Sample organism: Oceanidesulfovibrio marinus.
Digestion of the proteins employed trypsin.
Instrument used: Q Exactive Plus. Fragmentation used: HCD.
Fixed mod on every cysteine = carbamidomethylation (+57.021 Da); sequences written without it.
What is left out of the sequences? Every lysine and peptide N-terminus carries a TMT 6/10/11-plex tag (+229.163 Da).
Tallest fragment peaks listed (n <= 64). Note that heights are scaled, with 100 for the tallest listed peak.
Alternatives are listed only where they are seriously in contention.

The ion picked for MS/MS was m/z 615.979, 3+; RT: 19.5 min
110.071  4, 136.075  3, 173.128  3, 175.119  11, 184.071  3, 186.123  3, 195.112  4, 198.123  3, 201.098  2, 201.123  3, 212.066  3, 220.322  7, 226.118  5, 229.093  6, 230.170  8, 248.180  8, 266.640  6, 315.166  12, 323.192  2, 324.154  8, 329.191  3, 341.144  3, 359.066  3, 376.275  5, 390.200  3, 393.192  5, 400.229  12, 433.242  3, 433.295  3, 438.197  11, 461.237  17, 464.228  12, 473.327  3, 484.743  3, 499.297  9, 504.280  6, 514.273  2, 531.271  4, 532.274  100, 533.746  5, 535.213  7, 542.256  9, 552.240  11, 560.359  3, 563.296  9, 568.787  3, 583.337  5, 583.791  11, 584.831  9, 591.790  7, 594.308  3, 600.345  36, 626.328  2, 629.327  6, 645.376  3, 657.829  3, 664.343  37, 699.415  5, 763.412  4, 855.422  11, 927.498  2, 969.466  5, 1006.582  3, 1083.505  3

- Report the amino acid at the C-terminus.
  Arginine, symbol R.

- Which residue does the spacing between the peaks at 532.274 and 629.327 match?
  Measured gap 97.053 versus residue mass 97.053: a match to proline (P).

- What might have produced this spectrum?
  CAAPPENNVTVAAM[+15.9949]R [high]

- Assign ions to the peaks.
  173.128 internal-VT-CO; 175.119 y1; 195.112 internal-PP; 201.098 internal-NN-CO; 201.123 internal-VT; 229.093 internal-NN; 230.170 whole tag; 315.166 internal-NVT; 324.154 internal-PPE; 329.191 y3-CH4SO; 341.144 internal-PEN; 390.200 b1; 393.192 y3; 400.229 y4-CH4SO; 433.242 a2; 438.197 internal-PPEN; 461.237 b2; 464.228 y4; 499.297 y5-CH4SO; 504.280 a3; 532.274 b3; 552.240 internal-PPENN; 563.296 y5; 600.345 y6-CH4SO; 629.327 b4; 657.829 y12^2; 664.343 y6; 699.415 y7-CH4SO; 763.412 y7; 855.422 b6; 927.498 y9-CH4SO; 969.466 b7; 1083.505 b8

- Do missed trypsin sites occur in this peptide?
  No, none.

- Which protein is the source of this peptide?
  P-type Zn(2+) transporter (DQK91_01210, A0A6P1ZMR0), residues 105 to 119; number of other genes with the same peptide: 1.

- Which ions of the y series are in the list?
  y1, y3, y4, y5, y6, y7 and y12.